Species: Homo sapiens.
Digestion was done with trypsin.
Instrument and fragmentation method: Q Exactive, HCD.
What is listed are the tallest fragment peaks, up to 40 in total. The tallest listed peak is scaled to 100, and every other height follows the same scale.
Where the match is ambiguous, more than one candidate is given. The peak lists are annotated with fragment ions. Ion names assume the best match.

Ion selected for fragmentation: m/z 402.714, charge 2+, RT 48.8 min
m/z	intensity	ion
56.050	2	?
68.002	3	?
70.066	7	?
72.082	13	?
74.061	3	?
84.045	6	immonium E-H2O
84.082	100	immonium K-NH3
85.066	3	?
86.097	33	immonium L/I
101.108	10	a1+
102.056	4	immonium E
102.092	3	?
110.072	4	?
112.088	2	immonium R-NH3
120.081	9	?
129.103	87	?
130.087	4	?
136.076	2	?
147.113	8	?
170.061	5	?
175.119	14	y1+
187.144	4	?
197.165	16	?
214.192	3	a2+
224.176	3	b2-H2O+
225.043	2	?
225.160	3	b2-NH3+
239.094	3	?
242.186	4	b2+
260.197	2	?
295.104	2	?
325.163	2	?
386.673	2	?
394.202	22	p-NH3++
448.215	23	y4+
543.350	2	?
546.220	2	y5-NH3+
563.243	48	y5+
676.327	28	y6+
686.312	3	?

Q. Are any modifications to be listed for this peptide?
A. No, there is none to report.

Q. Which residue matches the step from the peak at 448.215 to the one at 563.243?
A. The gap equals 115.028 and corresponds to aspartate (D), which has a residue mass of 115.027.

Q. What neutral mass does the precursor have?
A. With 1.00728 as the proton mass, (m/z − 1.00728) × 2 = 803.413 Da.

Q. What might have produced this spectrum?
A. KIDGSER (0.98)

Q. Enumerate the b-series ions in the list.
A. b2.

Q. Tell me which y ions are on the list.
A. y1, y4, y5 and y6.